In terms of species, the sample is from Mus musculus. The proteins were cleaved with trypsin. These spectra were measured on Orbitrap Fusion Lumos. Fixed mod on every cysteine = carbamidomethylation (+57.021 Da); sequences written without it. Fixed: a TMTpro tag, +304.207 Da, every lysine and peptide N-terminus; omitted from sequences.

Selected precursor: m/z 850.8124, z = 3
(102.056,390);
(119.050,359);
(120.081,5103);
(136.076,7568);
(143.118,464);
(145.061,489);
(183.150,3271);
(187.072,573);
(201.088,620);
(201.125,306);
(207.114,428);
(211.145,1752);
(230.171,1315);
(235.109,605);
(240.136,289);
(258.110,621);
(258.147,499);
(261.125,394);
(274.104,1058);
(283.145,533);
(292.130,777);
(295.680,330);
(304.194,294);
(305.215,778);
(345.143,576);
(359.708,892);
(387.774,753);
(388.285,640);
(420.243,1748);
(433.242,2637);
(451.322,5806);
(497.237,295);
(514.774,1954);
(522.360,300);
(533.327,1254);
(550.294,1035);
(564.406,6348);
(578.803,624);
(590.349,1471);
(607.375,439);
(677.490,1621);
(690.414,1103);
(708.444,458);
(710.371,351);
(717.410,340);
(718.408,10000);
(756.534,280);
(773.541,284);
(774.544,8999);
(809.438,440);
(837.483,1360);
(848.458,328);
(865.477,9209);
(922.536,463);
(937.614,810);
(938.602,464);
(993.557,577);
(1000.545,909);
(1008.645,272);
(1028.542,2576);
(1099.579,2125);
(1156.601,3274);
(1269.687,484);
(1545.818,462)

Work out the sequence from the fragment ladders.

The neutral mass calculated from the precursor m/z 850.8124 and charge 3+ is 2549.415 Da.

From the C-terminus, the y series, with water plus one proton (19.018) as its origin:
y1 451.322: +432.304 = K(+304.21)
y2 564.406: +113.084 = L/I
y3 677.490: +113.084 = L/I
y4 774.544: +97.054 = P
y5 937.614: +163.070 = Y
y6 1008.645: +71.031 = A
Step from the last y ion to MH+: 1541.78 = a gap of unknown composition

b series read N-terminus first; origin at a proton (1.007):
b1 420.243: +419.236 = D with the terminal +304.21
b2 533.327: +113.084 = L/I
b3 590.349: +57.022 = G
b4 718.408: +128.059 = Q
b5 865.477: +147.069 = F
b6 1028.542: +163.065 = Y
b7 1099.579: +71.037 = A
b8 1156.601: +57.022 = G
b9 1269.687: +113.086 = L/I

Given the precursor mass, the b ion at 1269.687 and the y ion at 1008.645 break bonds that are 273.10 apart: a gap that may be C(+57.02) + L/I, or S + W (this step gives no order)

These singly charged ions give only part of the sequence: DLGQFYAGL<273.10>AYPLLK. Any L could be I.

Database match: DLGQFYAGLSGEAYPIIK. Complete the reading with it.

273.10 Da is SGE, whose residues add up to 273.096.
Its calculated mass is 2549.403 Da, and the precursor gives 2549.415.

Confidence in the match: 0.99
Ions assigned: {"E immonium": 102.056, "F immonium": 120.081, "Y immonium": 136.076, "SG internal": 145.061, "PI-CO internal": 183.150, "GE internal": 187.072, "EA internal": 201.088, "LS internal": 201.125, "YA-CO internal": 207.114, "PI internal": 211.145, "YA internal": 235.109, "GLS-H2O internal": 240.136, "GEA internal": 258.110, "GLS internal": 258.147, "YP internal": 261.125, "SGE internal": 274.104, "YAG internal": 292.130, "whole tag": 305.215, "SGEA internal": 345.143, "y4++": 387.774, "b1": 420.243, "y1": 451.322, "b2": 533.327, "y2": 564.406, "b3": 590.349, "y3": 677.490, "a4": 690.414, "b4": 718.408, "y4-H2O": 756.534, "y4": 774.544, "a5": 837.483, "b5-NH3": 848.458, "b5": 865.477, "y5": 937.614, "y16-H2O++": 1000.545, "y6": 1008.645, "b6": 1028.542, "b7": 1099.579, "b8": 1156.601, "b9": 1269.687}